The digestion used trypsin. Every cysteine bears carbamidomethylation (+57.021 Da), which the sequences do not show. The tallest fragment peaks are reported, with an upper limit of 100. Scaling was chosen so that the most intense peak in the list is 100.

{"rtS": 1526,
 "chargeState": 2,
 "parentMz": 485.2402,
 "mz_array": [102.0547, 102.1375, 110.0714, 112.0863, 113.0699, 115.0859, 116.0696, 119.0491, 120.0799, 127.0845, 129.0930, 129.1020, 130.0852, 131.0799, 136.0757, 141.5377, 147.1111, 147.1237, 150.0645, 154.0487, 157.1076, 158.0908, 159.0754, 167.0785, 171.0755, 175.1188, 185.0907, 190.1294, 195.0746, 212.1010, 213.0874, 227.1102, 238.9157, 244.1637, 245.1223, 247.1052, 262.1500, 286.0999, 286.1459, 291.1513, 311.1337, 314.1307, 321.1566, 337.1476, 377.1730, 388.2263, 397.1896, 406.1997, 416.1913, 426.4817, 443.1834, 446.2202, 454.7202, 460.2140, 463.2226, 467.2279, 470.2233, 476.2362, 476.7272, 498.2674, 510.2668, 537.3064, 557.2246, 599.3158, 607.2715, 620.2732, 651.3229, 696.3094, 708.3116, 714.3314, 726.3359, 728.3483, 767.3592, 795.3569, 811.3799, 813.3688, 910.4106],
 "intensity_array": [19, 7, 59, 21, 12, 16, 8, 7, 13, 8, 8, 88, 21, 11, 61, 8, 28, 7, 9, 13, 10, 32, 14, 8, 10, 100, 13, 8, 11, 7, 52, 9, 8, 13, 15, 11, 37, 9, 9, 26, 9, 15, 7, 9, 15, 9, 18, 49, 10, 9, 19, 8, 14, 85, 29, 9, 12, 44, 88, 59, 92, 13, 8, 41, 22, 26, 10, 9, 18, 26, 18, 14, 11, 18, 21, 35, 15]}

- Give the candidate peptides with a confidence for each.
  RSTDFTSR (prob. 99%)

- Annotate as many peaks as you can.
  112.0863 (R-NH3 immonium), 120.0799 (F immonium), 157.1076 (y1-H2O+), 158.0908 (y1-NH3+), 175.1188 (y1+), 227.1102 (b2-NH3+), 245.1223 (y2-NH3+), 262.1500 (y2+), 443.1834 (b4-NH3+), 460.2140 (b4+), 476.2362 (prec-H2O++), 476.7272 (prec-NH3++), 510.2668 (y4+), 607.2715 (b5+), 726.3359 (y6+), 767.3592 (a7+), 795.3569 (b7+), 813.3688 (y7+)